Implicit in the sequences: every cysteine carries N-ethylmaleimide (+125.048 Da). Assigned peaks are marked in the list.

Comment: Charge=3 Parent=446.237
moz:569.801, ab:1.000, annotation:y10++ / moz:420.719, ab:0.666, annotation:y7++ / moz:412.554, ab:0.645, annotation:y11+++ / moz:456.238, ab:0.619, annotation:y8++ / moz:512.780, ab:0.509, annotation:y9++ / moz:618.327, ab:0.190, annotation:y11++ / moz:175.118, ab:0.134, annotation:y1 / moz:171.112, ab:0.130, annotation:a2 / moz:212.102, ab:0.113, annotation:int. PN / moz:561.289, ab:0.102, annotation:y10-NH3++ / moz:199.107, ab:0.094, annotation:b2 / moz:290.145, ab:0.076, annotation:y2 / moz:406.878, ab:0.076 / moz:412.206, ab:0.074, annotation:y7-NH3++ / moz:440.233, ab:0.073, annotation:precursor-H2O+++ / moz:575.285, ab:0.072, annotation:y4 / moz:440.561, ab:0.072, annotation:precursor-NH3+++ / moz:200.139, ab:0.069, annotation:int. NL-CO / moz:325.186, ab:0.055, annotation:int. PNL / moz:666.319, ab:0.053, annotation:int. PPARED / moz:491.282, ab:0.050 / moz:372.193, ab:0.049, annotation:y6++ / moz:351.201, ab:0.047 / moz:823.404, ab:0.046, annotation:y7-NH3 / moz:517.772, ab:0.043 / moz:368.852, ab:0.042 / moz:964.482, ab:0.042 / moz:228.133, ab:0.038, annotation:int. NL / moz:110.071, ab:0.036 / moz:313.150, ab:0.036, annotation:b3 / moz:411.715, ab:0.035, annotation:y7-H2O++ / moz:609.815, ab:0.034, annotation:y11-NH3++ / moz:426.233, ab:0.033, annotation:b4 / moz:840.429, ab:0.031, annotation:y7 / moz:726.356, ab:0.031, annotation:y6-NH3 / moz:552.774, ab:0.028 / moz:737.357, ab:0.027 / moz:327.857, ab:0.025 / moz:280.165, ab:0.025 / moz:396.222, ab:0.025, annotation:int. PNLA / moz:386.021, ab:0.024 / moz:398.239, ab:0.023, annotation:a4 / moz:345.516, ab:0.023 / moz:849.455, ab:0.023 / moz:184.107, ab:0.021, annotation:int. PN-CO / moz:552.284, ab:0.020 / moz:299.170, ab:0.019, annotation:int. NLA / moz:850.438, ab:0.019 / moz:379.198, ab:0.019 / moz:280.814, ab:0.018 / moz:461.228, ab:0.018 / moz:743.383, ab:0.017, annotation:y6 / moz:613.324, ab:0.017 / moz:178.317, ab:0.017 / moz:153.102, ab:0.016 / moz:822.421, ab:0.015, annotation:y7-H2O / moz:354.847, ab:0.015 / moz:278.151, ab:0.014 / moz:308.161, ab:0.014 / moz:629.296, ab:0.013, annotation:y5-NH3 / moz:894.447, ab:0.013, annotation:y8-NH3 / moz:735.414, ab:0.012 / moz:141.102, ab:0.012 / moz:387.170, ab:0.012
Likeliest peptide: TPNLAPPAREDR (secure)
Modified residues: none
Elemental formula: C56H93N19O19
Theoretical neutral mass: 1335.6895 Da
Bond coverage: 9 of 11
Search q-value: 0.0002
Neutral mass: 1335.689 Da
Residues whose order the peaks leave open: P7-A8, R9-E10

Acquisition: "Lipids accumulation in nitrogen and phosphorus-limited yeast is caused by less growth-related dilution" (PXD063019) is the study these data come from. The study covers Yarrowia lipolytica and Rhodotorula toruloides. The sample: strain: IFO0880; material: cells; method: label-free data-dependent acquisition, Orbitrap Fusion Lumos. Proteolytic enzyme: trypsin. For these spectra the fragmentation method was HCD.